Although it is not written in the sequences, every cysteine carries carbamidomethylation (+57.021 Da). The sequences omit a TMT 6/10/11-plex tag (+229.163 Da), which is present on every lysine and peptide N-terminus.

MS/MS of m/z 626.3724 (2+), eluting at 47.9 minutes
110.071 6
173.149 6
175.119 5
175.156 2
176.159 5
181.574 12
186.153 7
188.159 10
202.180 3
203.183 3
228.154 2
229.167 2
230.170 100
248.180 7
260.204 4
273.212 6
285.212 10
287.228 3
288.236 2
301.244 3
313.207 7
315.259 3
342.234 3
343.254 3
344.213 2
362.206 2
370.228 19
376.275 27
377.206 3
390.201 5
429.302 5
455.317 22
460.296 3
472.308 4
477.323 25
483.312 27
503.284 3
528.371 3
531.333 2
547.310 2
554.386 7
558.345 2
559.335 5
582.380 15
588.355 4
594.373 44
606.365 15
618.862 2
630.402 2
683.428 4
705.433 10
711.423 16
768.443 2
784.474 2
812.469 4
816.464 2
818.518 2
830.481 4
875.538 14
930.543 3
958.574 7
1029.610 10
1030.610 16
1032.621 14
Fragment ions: [(230.170, "intact tag"), (344.213, "y4-H2O²⁺"), (370.228, "b2-CH4SO"), (376.275, "y1"), (377.206, "b1"), (460.296, "y2-NH3"), (477.323, "y2"), (483.312, "b3-CH4SO"), (547.310, "b3"), (582.380, "b4-CH4SO"), (588.355, "y3-H2O"), (594.373, "parent-CH4SO²⁺"), (606.365, "y3"), (705.433, "y4"), (711.423, "b5-CH4SO"), (812.469, "b6-CH4SO"), (818.518, "y5"), (875.538, "y6")]
Sequence: M(ox)GLVETK (prob. 99%)
Chemical formula: C49[13C]8H100N10[15N]2O16S; Theoretical neutral mass: 1250.7310 Da; Precursor mass error: -0.6 ppm; Cleavages seen: 6 of 6; Protein match: Methylglutaconyl-CoA hydratase, mitochondrial (Auh, Q9JLZ3); Protein positions: 180-186; Protein's organism: Mus musculus; Observed mass: 1250.730 Da

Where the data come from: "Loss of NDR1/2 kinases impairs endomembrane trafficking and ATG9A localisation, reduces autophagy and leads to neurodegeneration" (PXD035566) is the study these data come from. Species: Mus musculus. Conditions of this sample: strain: C57BL/6J background; material: hippocampus; time: postnatal day 20; extract: total proteome (phospho-enrichment flow-through), high-pH reversed-phase fraction; tmt mix: 5 control and 5 Ndr1/2 double knockout hippocampi; fraction: high-pH fraction 4. The digestion used trypsin. Acquisition: HCD on Orbitrap Eclipse.